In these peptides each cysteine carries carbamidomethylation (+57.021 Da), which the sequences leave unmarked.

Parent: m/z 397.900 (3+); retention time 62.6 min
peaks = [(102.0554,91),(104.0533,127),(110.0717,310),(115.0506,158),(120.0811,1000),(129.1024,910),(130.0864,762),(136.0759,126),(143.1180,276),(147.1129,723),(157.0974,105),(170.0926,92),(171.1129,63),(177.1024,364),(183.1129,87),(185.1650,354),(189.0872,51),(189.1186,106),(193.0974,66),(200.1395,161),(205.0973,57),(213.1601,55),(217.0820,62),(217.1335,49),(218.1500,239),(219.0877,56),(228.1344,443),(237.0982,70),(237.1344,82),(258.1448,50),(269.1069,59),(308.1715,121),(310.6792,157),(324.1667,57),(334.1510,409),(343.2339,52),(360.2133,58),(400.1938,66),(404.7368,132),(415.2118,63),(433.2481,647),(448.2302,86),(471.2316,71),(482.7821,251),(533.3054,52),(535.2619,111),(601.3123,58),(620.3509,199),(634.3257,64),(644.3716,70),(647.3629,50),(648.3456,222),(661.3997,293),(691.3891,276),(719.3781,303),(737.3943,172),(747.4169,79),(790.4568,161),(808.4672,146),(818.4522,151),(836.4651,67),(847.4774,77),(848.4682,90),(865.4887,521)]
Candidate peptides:
- GGLVGFSRSLAK, probability 0.99
Mods: none; Calculated mass: 1190.6772 Da; Bonds covered: 7 of 11; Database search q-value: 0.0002; Protein match: 3-oxoacyl-[acyl-carrier-protein] reductase (Cbr4, Q91VT4)
Assignments: 147.1129: y1, 218.1500: y2, 661.3997: y6, 808.4672: y7, 404.7368: y7++, 865.4887: y8, 433.2481: y8++, 482.7821: y9++, 115.0506: b2, 228.1344: b3, 129.1024: y1-H2O, 130.0864: y1-NH3, 644.3716: y6-NH3, 790.4568: y7-H2O, 847.4774: y8-H2O, 848.4682: y8-NH3, 200.1395: a3, 143.1180: int(GL-CO), 157.0974: int(VG), 171.1129: int(GL), 177.1024: int(GF-CO), 185.1650: int(LV-CO), 205.0973: int(GF), 213.1601: int(LV), 448.2302: int(GFSR), 120.0811: immonium F

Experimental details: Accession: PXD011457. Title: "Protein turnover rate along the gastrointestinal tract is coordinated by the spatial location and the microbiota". The origin of the sample is Mus musculus. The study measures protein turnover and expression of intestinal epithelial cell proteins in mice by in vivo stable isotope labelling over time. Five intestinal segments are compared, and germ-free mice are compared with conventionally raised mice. The sample: fraction: SAX fraction pH 11. Protease for the digest: trypsin. Fragmentation by HCD.